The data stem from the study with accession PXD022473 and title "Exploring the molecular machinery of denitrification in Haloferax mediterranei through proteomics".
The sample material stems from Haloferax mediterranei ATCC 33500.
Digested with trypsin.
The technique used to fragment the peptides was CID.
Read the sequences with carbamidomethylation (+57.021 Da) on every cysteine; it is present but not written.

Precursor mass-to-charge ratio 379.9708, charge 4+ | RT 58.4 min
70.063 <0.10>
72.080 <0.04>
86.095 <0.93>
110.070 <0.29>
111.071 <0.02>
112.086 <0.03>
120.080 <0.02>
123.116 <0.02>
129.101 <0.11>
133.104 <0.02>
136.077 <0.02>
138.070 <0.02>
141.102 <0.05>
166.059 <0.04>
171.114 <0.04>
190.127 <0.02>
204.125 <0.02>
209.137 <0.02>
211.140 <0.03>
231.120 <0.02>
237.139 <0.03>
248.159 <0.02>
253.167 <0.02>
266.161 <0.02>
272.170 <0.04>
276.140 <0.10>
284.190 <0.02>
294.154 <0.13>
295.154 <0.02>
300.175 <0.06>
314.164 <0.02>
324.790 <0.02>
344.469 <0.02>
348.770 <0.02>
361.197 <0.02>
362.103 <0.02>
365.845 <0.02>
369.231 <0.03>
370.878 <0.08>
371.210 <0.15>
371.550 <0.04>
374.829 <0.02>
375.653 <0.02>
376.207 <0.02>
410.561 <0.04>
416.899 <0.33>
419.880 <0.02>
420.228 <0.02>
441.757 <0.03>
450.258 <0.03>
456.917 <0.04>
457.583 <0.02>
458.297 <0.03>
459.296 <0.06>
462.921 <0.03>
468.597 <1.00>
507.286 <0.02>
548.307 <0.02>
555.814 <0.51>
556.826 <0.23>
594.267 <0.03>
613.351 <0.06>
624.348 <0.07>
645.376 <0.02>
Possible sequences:
1. LGVHPMLRPFPPR, probability 99%
PTMs: none; Formula: C71H113N21O14S; Mass error: +2.9 ppm; Cleavages seen: 8 of 12; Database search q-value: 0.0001; Residues whose order the peaks leave open: M6-R8, P9-F10, P12-R13
Ion assignments:
272.170  y2
369.231  y3
613.351  y5
507.286  y8(2+)
555.814  y9(2+)
370.878  y9(3+)
624.348  y10(2+)
468.597  y12(3+)
171.114  b2
204.125  b4(2+)
70.063  Imm-P
72.080  Imm-V
86.095  Imm-L/I
110.070  Imm-H
112.086  Imm-R-17
120.080  Imm-F